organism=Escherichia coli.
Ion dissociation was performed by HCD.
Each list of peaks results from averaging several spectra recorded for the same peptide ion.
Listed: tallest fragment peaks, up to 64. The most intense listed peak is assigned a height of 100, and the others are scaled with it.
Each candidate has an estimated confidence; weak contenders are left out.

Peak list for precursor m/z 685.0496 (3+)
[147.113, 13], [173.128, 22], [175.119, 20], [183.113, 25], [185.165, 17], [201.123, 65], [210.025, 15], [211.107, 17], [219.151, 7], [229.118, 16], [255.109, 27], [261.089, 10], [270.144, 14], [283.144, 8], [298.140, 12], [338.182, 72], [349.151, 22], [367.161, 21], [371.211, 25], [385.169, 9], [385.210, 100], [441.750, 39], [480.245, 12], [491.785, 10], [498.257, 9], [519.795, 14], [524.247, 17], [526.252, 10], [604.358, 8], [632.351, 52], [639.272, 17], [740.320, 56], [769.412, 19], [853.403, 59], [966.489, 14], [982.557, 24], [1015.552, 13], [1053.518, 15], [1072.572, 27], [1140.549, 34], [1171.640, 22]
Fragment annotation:
m/z 147.113: y1
m/z 385.210: b7++
m/z 441.750: b8++
m/z 519.795: b10++
m/z 604.358: a6
m/z 632.351: b6
m/z 769.412: b7
m/z 1015.552: y8
m/z 1072.572: y9
m/z 1171.640: y10
Call: RTVAGFHLVGPWEQTVKK
Reliability: fairly confident
Calculated mass: 2052.1269 Da
Matched intensity: 30%
Protein: DNA gyrase inhibitor (sbmC, P33012)
Taxon: Escherichia coli
Residues the ladder does not order: R1-F6, P11-K17